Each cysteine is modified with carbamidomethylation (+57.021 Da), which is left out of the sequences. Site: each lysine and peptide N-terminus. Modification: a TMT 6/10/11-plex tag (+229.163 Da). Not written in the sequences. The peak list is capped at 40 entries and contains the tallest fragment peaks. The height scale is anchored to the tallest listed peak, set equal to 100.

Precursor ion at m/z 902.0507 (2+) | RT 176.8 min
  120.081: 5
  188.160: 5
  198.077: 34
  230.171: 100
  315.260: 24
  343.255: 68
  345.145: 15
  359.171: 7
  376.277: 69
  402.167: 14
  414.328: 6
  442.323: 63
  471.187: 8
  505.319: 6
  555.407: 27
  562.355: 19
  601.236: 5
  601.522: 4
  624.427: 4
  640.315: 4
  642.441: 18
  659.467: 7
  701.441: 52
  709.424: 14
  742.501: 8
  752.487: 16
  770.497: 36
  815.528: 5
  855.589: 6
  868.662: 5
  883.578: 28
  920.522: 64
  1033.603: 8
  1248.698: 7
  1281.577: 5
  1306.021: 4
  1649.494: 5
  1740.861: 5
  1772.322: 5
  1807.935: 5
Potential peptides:
1) LVLSQLPNFWK: very high, 99%
Modifications: only the fixed ones; Elemental formula: C82[13C]8H141N17[15N]2O19; Monoisotopic mass: 1802.0860 Da; Cleavages seen: 9 of 10; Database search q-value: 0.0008; Protein match: Exocyst complex component 2 (EXOC2, Q96KP1); Species: Homo sapiens
Peak labels:
| m/z | ion |
|---|---|
| 230.17 | whole tag |
| 376.28 | y1 |
| 343.26 | b1 |
| 920.52 | y5 |
| 442.32 | b2 |
| 770.50 | b5 |
| 883.58 | b6 |
| 555.41 | b3 |
| 315.26 | a1 |
| 562.36 | y2 |
| 642.44 | b4 |
| 752.49 | b5-H2O |
| 709.42 | y3 |
| 1033.60 | y6 |
| 742.50 | a5 |
| 1248.70 | y8 |
| 359.17 | internal PNF |
| 855.59 | a6 |
| 414.33 | a2 |
| 120.08 | immonium F |
| 624.43 | b4-H2O |

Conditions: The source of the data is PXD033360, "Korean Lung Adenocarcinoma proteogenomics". organism=Homo sapiens. The peptides come from proteins digested with trypsin. Instrument: Q Exactive; fragmentation: HCD.